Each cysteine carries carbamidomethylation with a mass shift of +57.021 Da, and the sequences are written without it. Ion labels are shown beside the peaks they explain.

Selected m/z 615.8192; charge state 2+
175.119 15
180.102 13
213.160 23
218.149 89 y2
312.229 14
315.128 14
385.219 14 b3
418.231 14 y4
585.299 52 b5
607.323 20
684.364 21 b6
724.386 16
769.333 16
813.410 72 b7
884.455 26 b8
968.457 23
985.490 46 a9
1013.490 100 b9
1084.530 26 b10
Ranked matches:
- RVEAEVEAEAK (99%)
Modified residues: none | Molecular formula: C51H87N15O20 | Theoretical neutral mass: 1229.6252 Da | Mass error: -1.1 ppm | Backbone bonds with an ion: 7 of 10 | From protein: Outer membrane porin F (oprF, P13794)

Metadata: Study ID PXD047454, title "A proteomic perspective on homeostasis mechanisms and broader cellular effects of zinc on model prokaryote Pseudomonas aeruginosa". The material is from Pseudomonas aeruginosa PAO1. Conditions of this sample: material: cells; medium: M9 minimal medium; time: 16 h (mid-log phase). The digest was prepared with trypsin. Mass spectrometer used: Q Exactive.